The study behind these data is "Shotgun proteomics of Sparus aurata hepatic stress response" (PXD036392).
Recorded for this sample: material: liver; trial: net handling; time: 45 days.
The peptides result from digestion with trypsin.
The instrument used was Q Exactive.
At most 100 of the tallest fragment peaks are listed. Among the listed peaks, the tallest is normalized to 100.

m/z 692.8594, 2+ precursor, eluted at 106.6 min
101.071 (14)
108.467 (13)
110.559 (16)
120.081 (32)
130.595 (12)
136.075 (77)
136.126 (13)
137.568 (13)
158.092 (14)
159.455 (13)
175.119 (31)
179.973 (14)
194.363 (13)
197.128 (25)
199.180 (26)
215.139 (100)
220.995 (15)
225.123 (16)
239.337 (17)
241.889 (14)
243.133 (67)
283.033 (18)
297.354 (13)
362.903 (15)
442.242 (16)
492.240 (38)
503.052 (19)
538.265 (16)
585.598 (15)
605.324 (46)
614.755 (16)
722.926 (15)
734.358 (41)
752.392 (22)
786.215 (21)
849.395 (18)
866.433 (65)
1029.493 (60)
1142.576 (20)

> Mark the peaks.
y1 = 175.12 | y4 = 492.24 | y5 = 605.32 | y6 = 752.39 | y7 = 866.43 | y8 = 1029.49 | y9 = 1142.58 | b2 = 243.13 | y1-NH3 = 158.09 | b2-H2O = 225.12 | a2 = 215.14 | internal-LYNF = 538.27 | imm. F = 120.08 | imm. Y = 136.08

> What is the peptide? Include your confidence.
EILYNFISTER
Est. probability: 0.99
Close rivals: -

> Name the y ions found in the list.
y1, y4, y5, y6, y7, y8 and y9.